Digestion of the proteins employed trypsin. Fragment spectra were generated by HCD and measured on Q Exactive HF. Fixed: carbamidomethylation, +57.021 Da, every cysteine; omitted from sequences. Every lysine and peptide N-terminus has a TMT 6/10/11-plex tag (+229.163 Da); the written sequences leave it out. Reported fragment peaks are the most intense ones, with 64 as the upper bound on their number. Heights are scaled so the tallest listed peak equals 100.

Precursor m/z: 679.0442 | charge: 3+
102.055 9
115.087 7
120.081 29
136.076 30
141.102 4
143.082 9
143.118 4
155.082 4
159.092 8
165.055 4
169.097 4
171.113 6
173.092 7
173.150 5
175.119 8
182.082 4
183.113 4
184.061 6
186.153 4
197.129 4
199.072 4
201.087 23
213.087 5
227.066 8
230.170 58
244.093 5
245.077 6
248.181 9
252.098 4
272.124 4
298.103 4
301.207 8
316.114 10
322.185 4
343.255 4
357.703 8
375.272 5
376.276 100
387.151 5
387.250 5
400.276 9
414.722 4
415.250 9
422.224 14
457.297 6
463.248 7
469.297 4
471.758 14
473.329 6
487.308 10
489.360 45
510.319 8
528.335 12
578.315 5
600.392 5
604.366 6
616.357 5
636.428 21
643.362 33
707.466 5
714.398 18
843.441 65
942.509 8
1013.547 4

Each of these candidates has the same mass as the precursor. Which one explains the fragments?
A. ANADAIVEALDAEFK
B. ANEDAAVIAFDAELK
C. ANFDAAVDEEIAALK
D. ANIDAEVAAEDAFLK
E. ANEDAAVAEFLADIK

Candidate D: ANIDAEVAAEDAFLK. The counts of b and y ions that match are 4 for A, 5 for B, 4 for C, 12 for D and 4 for E.

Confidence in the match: 99%
Identified fragments: 376.276 y1+; 489.360 y2+; 636.428 y3+; 707.466 y4+; 301.207 b1+; 415.250 b2+; 528.335 b3+; 643.362 b4+; 714.398 b5+; 843.441 b6+; 942.509 b7+; 1013.547 b8+; 510.319 b3-H2O+; 115.087 int AA-CO; 143.082 int AA; 143.118 int VA-CO; 171.113 int VA; 173.092 int AE-CO; 201.087 int AE; 227.066 int ED-H2O; 245.077 int ED; 272.124 int AAE; 298.103 int DAE-H2O; 316.114 int DAE; 387.151 int AAED; 102.055 imm(E); 120.081 imm(F); 230.170 whole tag